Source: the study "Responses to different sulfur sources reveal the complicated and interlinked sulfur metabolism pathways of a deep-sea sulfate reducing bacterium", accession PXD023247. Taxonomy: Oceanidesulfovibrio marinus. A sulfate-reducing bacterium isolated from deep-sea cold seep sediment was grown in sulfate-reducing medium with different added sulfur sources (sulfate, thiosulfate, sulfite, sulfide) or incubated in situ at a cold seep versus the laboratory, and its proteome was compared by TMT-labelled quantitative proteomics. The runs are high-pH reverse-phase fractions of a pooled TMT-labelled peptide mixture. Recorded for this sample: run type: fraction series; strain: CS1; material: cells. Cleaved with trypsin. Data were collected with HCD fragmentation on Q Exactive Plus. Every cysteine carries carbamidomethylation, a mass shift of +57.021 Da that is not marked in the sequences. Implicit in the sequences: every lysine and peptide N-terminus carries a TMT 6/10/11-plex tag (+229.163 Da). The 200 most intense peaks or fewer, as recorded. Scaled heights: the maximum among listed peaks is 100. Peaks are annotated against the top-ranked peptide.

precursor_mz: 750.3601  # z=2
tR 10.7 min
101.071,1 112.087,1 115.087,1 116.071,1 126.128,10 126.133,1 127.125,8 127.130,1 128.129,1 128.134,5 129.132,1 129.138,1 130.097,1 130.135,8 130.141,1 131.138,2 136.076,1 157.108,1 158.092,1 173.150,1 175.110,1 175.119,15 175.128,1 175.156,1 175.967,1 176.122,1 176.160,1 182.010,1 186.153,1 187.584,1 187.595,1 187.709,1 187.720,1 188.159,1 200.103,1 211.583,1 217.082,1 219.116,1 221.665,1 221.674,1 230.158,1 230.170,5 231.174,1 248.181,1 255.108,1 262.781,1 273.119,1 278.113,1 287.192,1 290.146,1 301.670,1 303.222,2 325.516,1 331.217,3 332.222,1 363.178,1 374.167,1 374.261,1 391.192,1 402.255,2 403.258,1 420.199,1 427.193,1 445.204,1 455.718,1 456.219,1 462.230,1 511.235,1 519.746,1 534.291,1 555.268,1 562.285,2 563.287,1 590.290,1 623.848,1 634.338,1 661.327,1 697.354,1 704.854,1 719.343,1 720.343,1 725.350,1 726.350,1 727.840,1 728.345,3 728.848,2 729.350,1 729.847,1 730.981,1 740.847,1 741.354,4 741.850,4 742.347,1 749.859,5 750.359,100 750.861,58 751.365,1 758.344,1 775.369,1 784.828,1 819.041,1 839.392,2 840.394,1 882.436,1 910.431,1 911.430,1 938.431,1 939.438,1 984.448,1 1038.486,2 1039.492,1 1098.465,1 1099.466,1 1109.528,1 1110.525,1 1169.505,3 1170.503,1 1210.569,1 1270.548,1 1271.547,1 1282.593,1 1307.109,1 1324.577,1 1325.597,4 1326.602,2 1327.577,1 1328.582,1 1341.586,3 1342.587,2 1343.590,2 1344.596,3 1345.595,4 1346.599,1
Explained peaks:
- 101.071: Q immonium
- 112.087: R-17 immonium
- 126.128: reporter ion
- 126.133: reporter ion
- 127.125: reporter ion
- 127.130: reporter ion
- 128.129: reporter ion
- 128.134: reporter ion
- 129.132: reporter ion
- 129.138: reporter ion
- 130.135: reporter ion
- 130.141: reporter ion
- 131.138: reporter ion
- 136.076: Y immonium
- 157.108: y1-18
- 158.092: y1-17
- 175.119: y1
- 200.103: int. AQ
- 217.082: int. TD
- 230.170: intact tag
- 231.174: intact tag+i
- 273.119: y2-17
- 278.113: int. YN
- 290.146: y2
- 303.222: a1
- 331.217: b1
- 332.222: b1+i
- 374.167: y3-17
- 374.261: a2
- 391.192: y3
- 402.255: b2
- 403.258: b2+i
- 445.204: y4-17
- 462.230: y4
- 534.291: a3
- 562.285: b3
- 563.287: b3+i
- 590.290: y5
- 661.327: y6
- 697.354: a4
- 725.350: b4
- 726.350: b4+i
- 741.354: parent-18(2+)
- 741.850: parent-18(2+)+i
- 742.347: parent-18(2+)+2i
- 750.359: parent(2+)
- 750.861: parent(2+)+i
- 751.365: parent(2+)+2i
- 758.344: y7-17
- 775.369: y7
- 839.392: b5
- 840.394: b5+i
- 882.436: a6
- 910.431: b6
- 911.430: b6+i
- 938.431: y8
- 939.438: y8+i
- 1038.486: b7
- 1039.492: b7+i
- 1098.465: y9
- 1099.466: y9+i
- 1109.528: b8
- 1110.525: b8+i
- 1169.505: y10
- 1170.503: y10+i
- 1210.569: b9
- 1325.597: b10
- 1326.602: b10+i
Assignment: TACYNAQATDR (confidence 99%)
Modified residues: only the fixed ones; Formula: C58[13C]4H99N18[15N]O22S; Theoretical neutral mass: 1498.7037 Da; Precursor mass error: +1.3 ppm; Bond coverage: 10 of 10; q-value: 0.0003; Observed mass: 1498.706 Da